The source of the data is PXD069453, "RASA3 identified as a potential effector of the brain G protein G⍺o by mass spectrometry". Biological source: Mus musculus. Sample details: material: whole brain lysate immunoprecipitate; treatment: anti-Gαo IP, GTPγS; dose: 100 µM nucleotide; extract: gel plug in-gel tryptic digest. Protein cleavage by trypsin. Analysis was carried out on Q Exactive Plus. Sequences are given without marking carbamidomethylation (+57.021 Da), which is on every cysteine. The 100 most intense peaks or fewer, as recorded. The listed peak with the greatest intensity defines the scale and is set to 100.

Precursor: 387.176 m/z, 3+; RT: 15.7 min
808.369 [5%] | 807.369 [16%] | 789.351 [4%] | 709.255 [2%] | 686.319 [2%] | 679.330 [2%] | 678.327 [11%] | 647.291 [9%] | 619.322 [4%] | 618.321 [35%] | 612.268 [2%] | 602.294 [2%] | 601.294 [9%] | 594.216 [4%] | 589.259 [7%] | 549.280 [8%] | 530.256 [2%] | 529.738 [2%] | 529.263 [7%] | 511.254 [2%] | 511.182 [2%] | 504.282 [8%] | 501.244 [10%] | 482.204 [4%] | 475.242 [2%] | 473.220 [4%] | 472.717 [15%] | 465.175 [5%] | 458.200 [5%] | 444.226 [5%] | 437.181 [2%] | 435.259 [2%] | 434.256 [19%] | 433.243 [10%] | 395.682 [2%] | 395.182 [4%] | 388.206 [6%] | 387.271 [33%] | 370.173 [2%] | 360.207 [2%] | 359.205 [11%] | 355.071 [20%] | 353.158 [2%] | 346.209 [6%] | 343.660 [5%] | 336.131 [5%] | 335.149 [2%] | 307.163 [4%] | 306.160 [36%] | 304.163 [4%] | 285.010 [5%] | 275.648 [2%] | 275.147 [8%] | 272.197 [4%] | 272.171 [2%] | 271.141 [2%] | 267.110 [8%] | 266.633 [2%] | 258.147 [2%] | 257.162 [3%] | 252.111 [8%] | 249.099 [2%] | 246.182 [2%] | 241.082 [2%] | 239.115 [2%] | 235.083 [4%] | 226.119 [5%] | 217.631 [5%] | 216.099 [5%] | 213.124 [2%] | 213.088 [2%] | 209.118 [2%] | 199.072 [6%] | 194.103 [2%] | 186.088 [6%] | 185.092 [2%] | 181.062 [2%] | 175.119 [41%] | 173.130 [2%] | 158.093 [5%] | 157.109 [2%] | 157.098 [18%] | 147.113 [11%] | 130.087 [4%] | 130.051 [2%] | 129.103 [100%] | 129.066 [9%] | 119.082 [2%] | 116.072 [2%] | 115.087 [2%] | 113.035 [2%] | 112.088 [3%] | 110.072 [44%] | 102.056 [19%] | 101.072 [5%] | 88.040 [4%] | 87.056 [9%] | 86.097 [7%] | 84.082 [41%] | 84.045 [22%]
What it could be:
* TNHEEDKMR: confident
Mods: none | Molecular formula: C45H74N16O18S | Bonds covered: 8 of 8 | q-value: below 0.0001 | Taxon: Mus musculus
Annotated peaks: 110.072 immonium H; 84.082 immonium K-NH3; 175.119 y1; 306.160 y2; 84.045 immonium E-H2O; 434.256 y3; 102.056 immonium E; 807.369 y6; 472.717 y7²⁺; 678.327 y5; 87.056 immonium N; 549.280 y4; 275.147 y4²⁺; 199.072 b2-NH3; 158.093 y1-NH3; 336.131 b3-NH3; 808.369 y6+i; 465.175 b4-NH3; 216.099 b2; 217.631 y3²⁺; 473.220 y7²⁺+i; 88.040 immonium D; 482.204 b4; 395.182 y6-H2O²⁺; 307.163 y2+i; 789.351 y6-H2O; 594.216 b5-NH3; 112.088 immonium R-NH3; 353.158 b3; 679.330 y5+i; 209.118 y3-NH3²⁺; 529.738 y8²⁺; 435.259 y3+i; 511.182 int(HEED); 157.109 y1-H2O; 275.648 y4²⁺+i; 395.682 y6-H2O²⁺+i; 335.149 b3-H2O; 266.633 y4-NH3²⁺